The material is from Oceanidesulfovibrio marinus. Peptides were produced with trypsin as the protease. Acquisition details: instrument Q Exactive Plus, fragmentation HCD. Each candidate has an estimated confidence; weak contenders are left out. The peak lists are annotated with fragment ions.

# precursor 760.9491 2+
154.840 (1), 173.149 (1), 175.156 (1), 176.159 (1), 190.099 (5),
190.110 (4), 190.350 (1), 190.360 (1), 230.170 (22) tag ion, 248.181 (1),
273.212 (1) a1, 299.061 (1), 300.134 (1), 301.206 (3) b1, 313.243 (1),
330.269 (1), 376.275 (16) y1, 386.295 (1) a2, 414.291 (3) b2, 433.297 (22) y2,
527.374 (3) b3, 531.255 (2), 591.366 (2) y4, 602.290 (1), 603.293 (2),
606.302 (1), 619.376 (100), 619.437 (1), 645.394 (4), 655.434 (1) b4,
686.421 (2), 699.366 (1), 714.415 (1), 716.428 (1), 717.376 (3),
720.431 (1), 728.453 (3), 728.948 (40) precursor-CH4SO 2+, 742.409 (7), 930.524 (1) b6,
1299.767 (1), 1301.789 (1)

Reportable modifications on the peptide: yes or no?
Yes. The peptide carries the following: a TMT 6/10/11-plex tag on the N-terminus, oxidation on M5 and a TMT 6/10/11-plex tag on K10.

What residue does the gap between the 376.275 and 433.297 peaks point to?
A difference of 57.022 is observed; it matches glycine (G), residue mass 57.021.

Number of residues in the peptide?
The peptide is 10 residues long.

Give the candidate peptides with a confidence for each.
{"[+229.1629]-AILQM[+15.9949]QSAGK[+229.1629]": "almost certain"}

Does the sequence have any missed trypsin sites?
The peptide contains none.

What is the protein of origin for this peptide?
ATP-dependent Clp protease ATP-binding subunit ClpA (clpA, A0A6P1ZJ79), residues 89 to 98.